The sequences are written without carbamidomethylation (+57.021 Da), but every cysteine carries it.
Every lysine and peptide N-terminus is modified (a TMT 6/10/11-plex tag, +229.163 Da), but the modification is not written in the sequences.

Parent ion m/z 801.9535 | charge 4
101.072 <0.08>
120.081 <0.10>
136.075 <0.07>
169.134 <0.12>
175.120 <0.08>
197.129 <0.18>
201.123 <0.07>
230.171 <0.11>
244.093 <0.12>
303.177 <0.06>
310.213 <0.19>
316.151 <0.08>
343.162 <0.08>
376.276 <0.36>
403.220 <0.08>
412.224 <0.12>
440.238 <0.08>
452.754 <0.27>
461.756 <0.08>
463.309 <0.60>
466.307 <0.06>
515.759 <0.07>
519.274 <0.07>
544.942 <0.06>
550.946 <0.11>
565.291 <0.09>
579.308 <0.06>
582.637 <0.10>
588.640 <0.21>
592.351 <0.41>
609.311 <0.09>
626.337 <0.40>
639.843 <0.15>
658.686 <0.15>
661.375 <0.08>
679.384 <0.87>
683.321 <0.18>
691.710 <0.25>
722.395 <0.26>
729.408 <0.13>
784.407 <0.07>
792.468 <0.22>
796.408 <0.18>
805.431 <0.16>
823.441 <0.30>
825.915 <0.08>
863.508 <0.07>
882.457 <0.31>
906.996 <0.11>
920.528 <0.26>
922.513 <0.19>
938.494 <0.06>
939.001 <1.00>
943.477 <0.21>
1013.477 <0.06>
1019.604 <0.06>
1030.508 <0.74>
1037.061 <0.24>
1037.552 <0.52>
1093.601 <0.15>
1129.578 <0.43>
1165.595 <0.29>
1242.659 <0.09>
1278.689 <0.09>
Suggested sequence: AM[Oxidation]ESHKDEFTIIPVLVGALSESK (confidence 99%)
Chemical formula: C135[13C]12H241N30[15N]3O43S; Explained intensity: 54%; Backbone bonds with an ion: 13 of 22; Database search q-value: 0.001; Observed mass: 3203.785 Da
What each peak is: y1 = 376.276; y2 = 463.309; y3 = 592.351; y4 = 679.384; y5 = 792.468; y6 = 863.508; y7 = 920.528; y8 = 1019.604; b10++ = 825.915; b10+++ = 550.946; b11++ = 882.457; b11+++ = 588.640; b12++ = 939.001; b12+++ = 626.337; b13+++ = 658.686; b14++ = 1037.061; b14+++ = 691.710; b15++ = 1093.601; b15+++ = 729.408; y4-H2O = 661.375; internal PV-CO = 169.134; internal PV = 197.129; internal LS = 201.123; internal IPV = 310.213; internal PVLVG = 466.307; immonium F = 120.081; tag ion = 230.171

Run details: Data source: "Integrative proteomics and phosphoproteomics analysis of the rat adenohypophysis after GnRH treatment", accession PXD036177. Source species: Rattus norvegicus. Sample details: material: adenohypophysis; multiplexed conditions: negative control and GnRH (gonadorelin) treated. Cleavage enzyme: trypsin. Instrument used: Q Exactive HF. Fragmentation used: HCD.